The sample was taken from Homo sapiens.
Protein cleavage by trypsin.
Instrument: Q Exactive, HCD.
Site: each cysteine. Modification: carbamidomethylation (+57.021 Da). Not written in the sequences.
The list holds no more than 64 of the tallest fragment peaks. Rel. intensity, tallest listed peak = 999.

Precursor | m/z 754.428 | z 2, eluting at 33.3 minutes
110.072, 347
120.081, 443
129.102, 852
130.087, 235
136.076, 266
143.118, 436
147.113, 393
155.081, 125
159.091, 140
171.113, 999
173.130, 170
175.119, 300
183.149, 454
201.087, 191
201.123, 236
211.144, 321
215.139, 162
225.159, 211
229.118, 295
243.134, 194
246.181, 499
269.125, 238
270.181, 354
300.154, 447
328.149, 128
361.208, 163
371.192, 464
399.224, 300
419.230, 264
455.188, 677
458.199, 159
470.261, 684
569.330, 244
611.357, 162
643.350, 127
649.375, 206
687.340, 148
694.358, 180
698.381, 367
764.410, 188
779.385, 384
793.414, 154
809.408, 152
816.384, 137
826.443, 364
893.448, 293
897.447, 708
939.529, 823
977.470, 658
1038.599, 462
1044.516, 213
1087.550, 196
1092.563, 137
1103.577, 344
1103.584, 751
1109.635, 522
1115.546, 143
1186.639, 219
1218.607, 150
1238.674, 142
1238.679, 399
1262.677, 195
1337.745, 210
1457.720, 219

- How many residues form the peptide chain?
  Length: 14 residues.

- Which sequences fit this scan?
  VAVEAVIQSHLDVK (prob. 0.99)

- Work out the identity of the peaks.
  147.113 y1
246.181 y2
361.208 y3
611.357 y5
698.381 y6
826.443 y7
939.529 y8
1038.599 y9
1109.635 y10
1238.674 y11
1337.745 y12
171.113 b2
270.181 b3
399.224 b4
470.261 b5
569.330 b6
1262.677 b12
129.102 y1-H2O
130.087 y1-NH3
143.118 a2
300.154 int(AVE)
371.192 int(AVEA)
110.072 imm(H)